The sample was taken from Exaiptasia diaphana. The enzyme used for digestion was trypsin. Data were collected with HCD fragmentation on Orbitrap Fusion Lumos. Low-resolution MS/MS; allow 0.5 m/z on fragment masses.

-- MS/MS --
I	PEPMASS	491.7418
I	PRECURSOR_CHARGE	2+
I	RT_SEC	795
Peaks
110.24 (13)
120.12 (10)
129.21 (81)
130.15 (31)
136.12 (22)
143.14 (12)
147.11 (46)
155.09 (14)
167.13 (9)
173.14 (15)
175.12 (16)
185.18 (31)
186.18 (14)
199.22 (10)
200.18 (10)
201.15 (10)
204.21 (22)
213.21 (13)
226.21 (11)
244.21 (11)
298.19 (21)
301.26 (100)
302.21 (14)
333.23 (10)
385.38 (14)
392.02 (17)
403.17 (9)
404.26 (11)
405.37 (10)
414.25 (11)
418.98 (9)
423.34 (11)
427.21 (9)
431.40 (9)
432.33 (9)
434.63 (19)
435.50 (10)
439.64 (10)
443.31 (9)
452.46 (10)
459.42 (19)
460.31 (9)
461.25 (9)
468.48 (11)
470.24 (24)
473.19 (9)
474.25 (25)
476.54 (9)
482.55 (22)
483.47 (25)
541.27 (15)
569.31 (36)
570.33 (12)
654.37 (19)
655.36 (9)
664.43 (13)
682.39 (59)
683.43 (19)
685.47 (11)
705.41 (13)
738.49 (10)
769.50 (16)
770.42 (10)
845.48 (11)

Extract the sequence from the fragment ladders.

Precursor m/z = 491.7418, charge = 2+, neutral mass = 981.469 Da.

y series from the C-terminal end, starting value H2O + H+ (19.018):
y1 147.11: +128.09 = K/Q
y2 204.21: +57.10 = G
y3 301.26: +97.05 = P
y? 685.47: +384.21 = a gap of unknown composition
y? 845.48: +160.01 = C(+57.02)
From the last y ion up to MH+: 137.00 = H

b series (read from the N-terminus; start 1.007, a proton):
b2 298.19: +297.18 = maybe C(+57.02) + H; order not shown
b4 470.24: +172.05 = maybe A + T, or D + G; order not shown
b5 569.31: +99.07 = V
b6 682.39: +113.08 = L/I
Remainder from the last b ion to MH+ minus water: 282.08 = a gap of unknown composition

Reading, N- to C-terminus: HC[+57.0215]{172.05}VLPG(K/Q) (unresolved stretches are given as masses). Any L could be I.

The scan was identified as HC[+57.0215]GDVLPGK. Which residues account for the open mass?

172.05: GD, 172.048 by calculation
The peptide's calculated mass is 981.470 Da.

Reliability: very high, 99%
Matched peaks: 147.11 -> y1 +K | 204.21 -> y2 +G | 301.26 -> y3 +P | 685.47 -> y7 | 845.48 -> y8 +C[+57.0215] | 423.34 -> y8^2 | 298.19 -> b2 +HC[+57.0215] | 470.24 -> b4 +GD | 569.31 -> b5 +V | 682.39 -> b6 +L | 129.21 -> y1-H2O | 414.25 -> y4 or y8-H2O^2 | 570.33 -> b5 iso1 | 683.43 -> b6 iso1